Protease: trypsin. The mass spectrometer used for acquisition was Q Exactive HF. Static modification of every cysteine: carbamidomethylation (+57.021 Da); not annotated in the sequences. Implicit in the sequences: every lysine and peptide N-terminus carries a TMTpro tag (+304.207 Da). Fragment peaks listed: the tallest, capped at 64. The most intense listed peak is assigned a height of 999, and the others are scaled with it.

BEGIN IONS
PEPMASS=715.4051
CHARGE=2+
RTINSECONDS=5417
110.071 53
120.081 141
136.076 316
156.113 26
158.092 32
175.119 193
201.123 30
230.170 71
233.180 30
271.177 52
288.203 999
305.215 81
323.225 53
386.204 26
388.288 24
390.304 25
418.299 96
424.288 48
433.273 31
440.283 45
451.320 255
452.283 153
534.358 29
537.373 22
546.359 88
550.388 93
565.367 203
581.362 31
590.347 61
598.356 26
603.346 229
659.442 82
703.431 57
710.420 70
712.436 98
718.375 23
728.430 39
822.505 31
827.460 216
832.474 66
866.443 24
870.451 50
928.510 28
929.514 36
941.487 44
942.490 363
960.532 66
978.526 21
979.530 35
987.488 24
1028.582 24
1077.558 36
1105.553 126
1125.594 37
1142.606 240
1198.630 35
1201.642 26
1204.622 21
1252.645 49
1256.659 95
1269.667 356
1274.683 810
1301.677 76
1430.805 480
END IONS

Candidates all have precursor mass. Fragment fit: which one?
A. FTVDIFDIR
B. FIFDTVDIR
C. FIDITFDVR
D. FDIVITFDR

Candidate B: FIFDTVDIR.

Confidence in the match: 99%
Peak annotations: immonium F 120.081, y1-NH3 158.092, y1 175.119, y2-NH3 271.177, y2 288.203, tag ion 305.215, y3-NH3 386.204, a1 424.288, b1 452.283, a2 537.373, b2 565.367, y5 603.346, b3 712.436, y6 718.375, b4 827.460, b5 928.510, y8 978.526, b7 1142.606